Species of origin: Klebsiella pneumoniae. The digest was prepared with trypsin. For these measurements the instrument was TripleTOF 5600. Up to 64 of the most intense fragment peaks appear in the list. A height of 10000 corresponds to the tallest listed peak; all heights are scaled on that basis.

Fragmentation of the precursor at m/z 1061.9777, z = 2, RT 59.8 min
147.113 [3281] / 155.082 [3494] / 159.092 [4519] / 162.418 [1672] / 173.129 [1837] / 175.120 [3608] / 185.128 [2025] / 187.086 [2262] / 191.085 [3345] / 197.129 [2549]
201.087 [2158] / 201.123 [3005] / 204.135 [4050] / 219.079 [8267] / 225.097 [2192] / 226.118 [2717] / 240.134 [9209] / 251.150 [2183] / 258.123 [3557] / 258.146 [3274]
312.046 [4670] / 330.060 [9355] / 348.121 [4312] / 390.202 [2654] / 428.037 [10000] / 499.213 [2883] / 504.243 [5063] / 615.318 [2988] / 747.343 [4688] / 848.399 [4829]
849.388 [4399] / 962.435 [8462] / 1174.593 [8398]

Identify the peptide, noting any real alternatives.
M[+15.9949]AESGAEAWLVNTGWNGEGK
How sure: very high

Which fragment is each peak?
- y1, 147.113
- b2-CH4SO, 155.082
- imm. W, 159.092
- a2, 191.085
- internal-AE, 201.087
- y2, 204.135
- b2, 219.079
- internal-AW, 258.123
- b3, 348.121
- y4, 390.202
- b6-CH4SO, 499.213
- y5, 504.243
- y7, 747.343
- y8, 848.399
- y9, 962.435
- y11, 1174.593

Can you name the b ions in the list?
b2 and b3.

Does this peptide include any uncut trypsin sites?
No, none.

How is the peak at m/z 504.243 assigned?
The m/z 504.243 peak is y5, meaning the last 5 residues (NGEGK), charge 1+.